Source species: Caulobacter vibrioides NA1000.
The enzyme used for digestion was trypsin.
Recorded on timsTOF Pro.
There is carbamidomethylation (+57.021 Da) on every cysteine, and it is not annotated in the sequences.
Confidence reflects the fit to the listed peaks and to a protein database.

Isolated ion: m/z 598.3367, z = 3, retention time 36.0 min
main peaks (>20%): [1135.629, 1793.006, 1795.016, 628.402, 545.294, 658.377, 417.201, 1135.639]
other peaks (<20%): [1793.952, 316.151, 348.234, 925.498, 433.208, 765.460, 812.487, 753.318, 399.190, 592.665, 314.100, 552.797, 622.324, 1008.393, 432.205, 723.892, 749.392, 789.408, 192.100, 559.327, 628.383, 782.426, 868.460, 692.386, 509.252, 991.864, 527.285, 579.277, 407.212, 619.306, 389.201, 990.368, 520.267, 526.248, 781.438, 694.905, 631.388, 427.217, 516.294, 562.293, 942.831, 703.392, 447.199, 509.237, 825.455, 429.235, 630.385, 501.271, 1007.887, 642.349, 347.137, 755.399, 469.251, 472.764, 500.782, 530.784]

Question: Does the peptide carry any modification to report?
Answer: No, there is none to report.

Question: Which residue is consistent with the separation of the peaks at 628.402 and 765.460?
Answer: Gap: 137.058 | Match: histidine (H) | Residue mass: 137.059

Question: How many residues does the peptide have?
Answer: 16 residues long.

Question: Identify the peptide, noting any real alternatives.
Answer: KTSDLIPLCHPLALSK [99%]

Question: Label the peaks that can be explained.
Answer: 316.151 internal SDL, 417.201 internal TSDL, 429.235 internal SDLI, 432.205 b4, 527.285 b5-18, 545.294 b5, 592.665 prec-17(3+), 628.402 y6, 630.385 a6, 658.377 b6, 723.892 b13(2+), 765.460 y7, 782.426 y14(2+), 925.498 y8, 1135.629 y10, 1793.006 prec

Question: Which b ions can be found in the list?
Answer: b4, b5, b6 and b13.

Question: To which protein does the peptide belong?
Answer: Cyclic pyranopterin monophosphate synthase (moaC, B8GWX1), residues 68 to 83.